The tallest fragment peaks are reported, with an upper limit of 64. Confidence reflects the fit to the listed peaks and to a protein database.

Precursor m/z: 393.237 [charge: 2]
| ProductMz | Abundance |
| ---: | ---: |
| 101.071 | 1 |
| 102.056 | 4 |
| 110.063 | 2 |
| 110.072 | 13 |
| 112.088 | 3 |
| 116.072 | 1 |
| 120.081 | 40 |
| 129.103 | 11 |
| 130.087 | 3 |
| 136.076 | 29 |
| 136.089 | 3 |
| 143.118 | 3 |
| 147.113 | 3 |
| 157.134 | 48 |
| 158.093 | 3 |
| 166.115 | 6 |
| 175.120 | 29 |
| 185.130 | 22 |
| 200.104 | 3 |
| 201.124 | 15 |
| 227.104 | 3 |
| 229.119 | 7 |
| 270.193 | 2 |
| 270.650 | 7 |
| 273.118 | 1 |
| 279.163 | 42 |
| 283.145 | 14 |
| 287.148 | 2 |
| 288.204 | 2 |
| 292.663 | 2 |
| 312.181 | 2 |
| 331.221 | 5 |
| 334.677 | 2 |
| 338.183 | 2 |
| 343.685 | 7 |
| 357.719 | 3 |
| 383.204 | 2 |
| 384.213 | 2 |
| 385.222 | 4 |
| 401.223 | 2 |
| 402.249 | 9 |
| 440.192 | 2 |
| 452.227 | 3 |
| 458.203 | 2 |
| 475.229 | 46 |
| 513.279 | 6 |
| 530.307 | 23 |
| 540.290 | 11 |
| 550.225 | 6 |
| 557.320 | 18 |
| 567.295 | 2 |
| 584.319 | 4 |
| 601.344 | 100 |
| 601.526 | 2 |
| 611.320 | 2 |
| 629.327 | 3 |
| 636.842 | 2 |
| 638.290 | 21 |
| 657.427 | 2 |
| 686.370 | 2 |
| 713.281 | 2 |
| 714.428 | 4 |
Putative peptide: ALAQNLR (very strong, 99%)
Molecular formula: C33H60N12O10
Calculated mass: 784.4555 Da
Explained intensity: 43%
Bonds covered: 6 of 6
From protein: Flagellar hook-length control protein signature (DEACI_0247, A0A8S0Y4H3)
Position in protein: 372-378
Precursor neutral mass: 784.459 Da
Annotation:
101.07,imm(Q)
112.09,imm(R-NH3)
157.13,a2+
158.09,y1-NH3+
175.12,y1+
185.13,b2+
200.10,int AQ
270.19,y2-H2O+
288.20,y2+
292.66,y5-NH3++
357.72,y6++
385.22,y3-NH3+
402.25,y3+
513.28,y4-NH3+
530.31,y4+
584.32,y5-NH3+
601.34,y5+
714.43,y6+

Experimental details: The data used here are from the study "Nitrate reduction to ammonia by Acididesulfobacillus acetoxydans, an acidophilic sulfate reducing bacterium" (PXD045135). Organism: Acididesulfobacillus acetoxydans. Conditions of this sample: strain: DSM 29876; material: cells; medium: anoxic basal medium with glycerol and yeast extract; time: mid-exponential phase; treatment: nitrate as electron acceptor (20 mM nitrate). The proteins had been digested by trypsin. MS instrument: Orbitrap Exploris 480 | fragmentation: HCD.